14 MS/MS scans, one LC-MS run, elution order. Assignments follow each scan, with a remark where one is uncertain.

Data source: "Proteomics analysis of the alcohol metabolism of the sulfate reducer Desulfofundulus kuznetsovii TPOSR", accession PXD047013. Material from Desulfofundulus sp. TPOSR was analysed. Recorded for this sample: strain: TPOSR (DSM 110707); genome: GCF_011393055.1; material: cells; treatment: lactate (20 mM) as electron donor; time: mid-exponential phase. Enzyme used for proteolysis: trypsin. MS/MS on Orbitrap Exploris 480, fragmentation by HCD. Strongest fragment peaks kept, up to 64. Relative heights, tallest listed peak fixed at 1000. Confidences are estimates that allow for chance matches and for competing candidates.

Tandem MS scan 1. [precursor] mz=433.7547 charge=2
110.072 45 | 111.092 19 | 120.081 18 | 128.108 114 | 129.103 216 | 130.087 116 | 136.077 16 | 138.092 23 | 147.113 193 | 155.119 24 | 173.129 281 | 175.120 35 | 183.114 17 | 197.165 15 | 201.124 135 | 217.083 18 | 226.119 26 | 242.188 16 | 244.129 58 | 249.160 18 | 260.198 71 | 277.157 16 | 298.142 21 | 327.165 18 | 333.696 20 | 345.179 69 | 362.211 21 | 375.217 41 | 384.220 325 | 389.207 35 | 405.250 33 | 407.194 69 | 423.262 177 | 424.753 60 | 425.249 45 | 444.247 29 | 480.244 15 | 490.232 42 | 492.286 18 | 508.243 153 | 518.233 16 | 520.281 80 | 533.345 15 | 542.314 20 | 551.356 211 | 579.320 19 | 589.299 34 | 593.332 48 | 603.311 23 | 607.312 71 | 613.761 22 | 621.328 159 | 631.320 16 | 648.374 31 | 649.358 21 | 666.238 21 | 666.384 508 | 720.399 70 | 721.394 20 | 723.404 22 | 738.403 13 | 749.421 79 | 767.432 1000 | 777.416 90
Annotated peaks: no assignments
Likeliest peptide: not identified

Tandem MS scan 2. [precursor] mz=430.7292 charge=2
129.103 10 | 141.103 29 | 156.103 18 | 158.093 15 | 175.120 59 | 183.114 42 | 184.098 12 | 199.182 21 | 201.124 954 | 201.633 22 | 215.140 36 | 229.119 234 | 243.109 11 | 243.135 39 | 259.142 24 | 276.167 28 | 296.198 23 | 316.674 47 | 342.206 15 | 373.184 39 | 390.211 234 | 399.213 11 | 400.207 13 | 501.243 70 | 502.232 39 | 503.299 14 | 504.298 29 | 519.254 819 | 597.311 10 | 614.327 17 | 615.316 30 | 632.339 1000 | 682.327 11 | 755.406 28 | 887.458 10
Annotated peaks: 158.093 (y1-NH3); 175.120 (y1); 201.124 (a2); 215.140 (internal-IE-CO); 229.119 (b2); 243.135 (internal-IE); 259.142 (y2-NH3); 276.167 (y2); 316.674 (y5++); 342.206 (b3); 373.184 (y3-NH3); 390.211 (y3); 501.243 (y4-H2O); 502.232 (y4-NH3); 519.254 (y4); 614.327 (y5-H2O); 615.316 (y5-NH3); 632.339 (y5)
Likeliest peptide: DLIENTR
Confidence: 85%
Alternative assignments: none of these [15%]
Residues whose order the peaks leave open: D1-L2

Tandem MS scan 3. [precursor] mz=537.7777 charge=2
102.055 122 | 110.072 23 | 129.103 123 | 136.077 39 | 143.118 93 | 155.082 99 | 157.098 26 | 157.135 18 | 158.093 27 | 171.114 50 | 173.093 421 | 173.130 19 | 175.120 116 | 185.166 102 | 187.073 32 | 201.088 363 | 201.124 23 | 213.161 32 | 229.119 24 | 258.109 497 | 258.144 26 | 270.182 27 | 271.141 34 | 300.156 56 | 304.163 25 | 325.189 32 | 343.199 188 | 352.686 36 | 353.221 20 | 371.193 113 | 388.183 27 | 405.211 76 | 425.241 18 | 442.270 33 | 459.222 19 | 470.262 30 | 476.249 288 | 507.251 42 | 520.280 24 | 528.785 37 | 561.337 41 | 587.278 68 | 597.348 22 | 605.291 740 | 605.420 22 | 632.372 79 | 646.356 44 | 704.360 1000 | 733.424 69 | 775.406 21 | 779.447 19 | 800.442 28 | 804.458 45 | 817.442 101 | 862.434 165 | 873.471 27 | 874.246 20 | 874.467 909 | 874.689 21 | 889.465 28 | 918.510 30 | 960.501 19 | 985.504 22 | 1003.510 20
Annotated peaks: no assignments
Likeliest peptide: no reliable match
Seems to contain ions of: GVNATAATLTR, 2+, precursor 537.80. Ions: 157.098 (b2); 175.120 (y1); 271.141 (b3); 561.337 (y5); 632.372 (y6); 733.424 (y7); 804.458 (y8)

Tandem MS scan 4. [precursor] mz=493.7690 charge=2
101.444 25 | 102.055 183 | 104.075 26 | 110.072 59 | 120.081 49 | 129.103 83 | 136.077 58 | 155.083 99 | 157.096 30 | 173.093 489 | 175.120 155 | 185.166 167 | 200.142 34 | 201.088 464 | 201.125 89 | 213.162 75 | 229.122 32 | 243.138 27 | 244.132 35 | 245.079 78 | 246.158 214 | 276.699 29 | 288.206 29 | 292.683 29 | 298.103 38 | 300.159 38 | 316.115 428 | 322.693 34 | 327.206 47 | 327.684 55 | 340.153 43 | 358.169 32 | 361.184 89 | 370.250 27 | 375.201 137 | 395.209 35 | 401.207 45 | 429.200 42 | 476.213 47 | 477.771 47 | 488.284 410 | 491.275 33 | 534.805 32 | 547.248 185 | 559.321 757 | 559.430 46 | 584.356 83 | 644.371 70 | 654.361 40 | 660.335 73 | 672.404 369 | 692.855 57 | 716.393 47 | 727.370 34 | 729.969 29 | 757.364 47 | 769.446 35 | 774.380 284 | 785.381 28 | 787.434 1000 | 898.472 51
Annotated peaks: 102.055 (imm E); 173.093 (a2); 175.120 (y1); 201.088 (b2); 246.158 (y2); 298.103 (b3-NH3); 358.169 (y3-NH3); 375.201 (y3); 488.284 (y4); 559.321 (y5); 672.404 (y6); 898.472 (y8-NH3)
Likeliest peptide: AENLALEAR
Confidence: 99%
Residues whose order the peaks leave open: A1-E2

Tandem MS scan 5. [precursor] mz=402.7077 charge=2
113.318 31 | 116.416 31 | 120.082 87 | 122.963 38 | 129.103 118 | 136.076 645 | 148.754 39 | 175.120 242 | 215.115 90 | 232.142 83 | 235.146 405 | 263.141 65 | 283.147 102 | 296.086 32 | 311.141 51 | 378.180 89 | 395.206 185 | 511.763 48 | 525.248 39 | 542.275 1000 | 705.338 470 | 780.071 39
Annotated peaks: no assignments
Likeliest peptide: unassigned

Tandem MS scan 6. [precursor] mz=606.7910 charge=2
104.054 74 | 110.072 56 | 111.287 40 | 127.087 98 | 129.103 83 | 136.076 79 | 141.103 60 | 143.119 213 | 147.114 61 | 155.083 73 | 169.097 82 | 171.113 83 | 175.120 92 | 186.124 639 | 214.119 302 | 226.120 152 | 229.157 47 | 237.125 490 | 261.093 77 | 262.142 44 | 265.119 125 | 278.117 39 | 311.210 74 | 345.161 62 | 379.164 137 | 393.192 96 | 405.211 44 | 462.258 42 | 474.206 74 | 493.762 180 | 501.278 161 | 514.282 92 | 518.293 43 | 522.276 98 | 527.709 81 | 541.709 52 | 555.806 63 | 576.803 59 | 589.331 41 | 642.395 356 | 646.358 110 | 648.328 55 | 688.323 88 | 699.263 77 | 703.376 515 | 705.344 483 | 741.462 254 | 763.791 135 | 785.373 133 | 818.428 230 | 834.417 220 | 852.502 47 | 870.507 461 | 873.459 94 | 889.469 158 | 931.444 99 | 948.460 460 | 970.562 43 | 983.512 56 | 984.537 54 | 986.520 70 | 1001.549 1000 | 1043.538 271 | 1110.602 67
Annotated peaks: no assignments
Likeliest peptide: not identified

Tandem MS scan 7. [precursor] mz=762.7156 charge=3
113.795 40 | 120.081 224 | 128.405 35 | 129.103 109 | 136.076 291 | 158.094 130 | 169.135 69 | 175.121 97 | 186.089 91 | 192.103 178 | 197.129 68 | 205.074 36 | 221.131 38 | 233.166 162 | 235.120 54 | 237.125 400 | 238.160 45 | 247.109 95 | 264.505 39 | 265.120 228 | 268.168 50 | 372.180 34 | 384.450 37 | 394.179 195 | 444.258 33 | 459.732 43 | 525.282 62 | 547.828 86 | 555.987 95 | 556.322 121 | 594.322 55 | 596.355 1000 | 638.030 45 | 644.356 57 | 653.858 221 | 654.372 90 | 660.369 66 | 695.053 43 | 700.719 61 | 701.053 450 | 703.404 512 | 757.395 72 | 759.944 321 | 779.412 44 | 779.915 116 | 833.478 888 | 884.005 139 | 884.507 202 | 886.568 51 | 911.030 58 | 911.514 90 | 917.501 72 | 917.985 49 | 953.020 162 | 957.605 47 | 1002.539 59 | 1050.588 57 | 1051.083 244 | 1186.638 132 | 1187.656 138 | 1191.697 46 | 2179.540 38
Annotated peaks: no assignments
Likeliest peptide: unidentified

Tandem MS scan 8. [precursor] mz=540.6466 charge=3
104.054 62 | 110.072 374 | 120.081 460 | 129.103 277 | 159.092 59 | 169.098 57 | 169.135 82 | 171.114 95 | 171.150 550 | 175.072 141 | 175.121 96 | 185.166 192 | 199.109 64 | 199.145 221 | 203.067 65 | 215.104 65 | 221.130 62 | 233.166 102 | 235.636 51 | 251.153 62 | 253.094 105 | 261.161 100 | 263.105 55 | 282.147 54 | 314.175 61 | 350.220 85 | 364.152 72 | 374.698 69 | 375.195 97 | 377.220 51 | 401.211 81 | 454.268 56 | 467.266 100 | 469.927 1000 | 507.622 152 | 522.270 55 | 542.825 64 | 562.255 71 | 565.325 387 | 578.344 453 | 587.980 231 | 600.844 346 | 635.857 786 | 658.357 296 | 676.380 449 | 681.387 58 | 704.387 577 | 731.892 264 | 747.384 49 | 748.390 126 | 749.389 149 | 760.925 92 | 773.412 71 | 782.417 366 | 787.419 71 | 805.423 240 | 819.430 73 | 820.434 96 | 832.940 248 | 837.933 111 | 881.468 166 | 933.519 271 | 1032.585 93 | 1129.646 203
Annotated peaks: no assignments
Likeliest peptide: unknown

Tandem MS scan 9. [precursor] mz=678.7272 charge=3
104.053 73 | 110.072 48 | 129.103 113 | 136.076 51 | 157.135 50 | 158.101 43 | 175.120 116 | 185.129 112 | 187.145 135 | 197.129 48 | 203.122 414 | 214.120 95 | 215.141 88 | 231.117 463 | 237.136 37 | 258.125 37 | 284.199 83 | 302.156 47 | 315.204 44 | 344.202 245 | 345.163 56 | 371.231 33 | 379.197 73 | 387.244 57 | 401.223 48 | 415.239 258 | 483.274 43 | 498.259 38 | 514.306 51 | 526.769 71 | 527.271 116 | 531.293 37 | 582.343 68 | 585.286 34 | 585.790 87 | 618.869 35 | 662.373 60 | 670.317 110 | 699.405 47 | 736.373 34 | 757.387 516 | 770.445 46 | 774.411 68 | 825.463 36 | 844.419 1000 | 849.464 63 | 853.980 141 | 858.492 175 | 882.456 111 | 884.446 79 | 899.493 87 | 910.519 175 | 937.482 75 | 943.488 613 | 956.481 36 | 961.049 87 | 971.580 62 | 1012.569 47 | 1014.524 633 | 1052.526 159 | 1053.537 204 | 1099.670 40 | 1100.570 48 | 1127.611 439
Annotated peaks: 104.053 (imm M); 110.072 (imm H); 175.120 (y1); 187.145 (a2); 197.129 (b2-H2O); 215.141 (b2); 618.869 (y11++); 662.373 (y6); 825.463 (y15++); 853.980 (y16++); 858.492 (y8); 910.519 (y17++); 961.049 (y18++); 971.580 (y9); 1099.670 (y10)
Likeliest peptide: ITLGGQDIHKLPVGVVMTR
Confidence: 99%
Residues whose order the peaks leave open: G5-I8, P12-V13, G14-T18

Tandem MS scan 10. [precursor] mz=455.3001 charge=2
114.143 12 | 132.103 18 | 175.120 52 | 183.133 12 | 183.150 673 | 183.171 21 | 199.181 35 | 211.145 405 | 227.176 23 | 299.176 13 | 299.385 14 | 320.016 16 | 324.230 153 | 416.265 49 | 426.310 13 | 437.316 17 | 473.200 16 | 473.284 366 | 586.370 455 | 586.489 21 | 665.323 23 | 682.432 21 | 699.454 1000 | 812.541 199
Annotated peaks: no assignments
Likeliest peptide: unassigned

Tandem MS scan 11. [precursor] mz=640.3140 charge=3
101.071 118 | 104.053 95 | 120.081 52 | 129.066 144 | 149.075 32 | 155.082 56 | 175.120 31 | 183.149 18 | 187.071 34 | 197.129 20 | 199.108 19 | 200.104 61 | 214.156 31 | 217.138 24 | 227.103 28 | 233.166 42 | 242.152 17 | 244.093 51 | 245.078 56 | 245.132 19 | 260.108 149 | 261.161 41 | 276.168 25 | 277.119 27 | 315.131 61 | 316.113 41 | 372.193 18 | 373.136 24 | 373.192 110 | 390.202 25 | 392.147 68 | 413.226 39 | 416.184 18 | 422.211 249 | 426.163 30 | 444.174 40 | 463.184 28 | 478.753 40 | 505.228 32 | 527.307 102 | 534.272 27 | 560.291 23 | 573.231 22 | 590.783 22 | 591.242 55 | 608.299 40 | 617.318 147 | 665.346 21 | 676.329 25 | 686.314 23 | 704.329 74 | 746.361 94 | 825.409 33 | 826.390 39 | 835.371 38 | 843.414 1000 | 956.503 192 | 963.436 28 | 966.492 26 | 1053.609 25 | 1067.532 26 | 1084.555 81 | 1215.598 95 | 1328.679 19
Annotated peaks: no assignments
Likeliest peptide: no peptide assigned

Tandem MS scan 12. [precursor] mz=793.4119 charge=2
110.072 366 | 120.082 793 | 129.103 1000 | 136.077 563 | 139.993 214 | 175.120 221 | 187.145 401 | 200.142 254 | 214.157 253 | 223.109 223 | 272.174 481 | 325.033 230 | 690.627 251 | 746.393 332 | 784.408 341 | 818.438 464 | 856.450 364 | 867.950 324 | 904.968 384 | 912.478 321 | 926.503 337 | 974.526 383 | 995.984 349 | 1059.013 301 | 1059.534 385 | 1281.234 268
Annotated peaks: no assignments
Likeliest peptide: unknown

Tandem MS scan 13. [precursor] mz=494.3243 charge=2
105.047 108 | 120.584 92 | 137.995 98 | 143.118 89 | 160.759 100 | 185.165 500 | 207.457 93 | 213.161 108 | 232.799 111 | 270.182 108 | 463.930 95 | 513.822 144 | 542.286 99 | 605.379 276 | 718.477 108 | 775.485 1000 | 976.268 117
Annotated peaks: 185.165 (a2); 213.161 (b2); 270.182 (b3); 605.379 (y5); 775.485 (y7)
Likeliest peptide: LVGLGFLIR
Confidence: 60%
Alternative assignments: LVGLGFLLR [5%]; none of these [35%]
Leucine and isoleucine cannot be told apart here.

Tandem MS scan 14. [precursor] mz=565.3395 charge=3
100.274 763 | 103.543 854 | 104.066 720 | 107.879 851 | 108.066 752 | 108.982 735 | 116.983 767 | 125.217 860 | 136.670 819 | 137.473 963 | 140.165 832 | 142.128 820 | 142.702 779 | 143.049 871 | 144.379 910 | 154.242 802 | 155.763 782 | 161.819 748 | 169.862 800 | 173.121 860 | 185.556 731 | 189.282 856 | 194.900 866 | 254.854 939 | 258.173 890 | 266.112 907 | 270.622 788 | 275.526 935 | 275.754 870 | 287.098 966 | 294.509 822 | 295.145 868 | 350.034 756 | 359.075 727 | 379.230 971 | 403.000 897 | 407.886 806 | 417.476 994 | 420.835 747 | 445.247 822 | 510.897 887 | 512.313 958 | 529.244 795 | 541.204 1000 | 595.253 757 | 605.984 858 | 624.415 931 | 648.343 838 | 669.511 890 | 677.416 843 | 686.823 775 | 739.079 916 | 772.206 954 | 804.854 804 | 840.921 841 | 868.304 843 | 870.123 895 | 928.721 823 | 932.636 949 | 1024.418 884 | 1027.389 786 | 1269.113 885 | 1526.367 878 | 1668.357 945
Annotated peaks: no assignments
Likeliest peptide: unassigned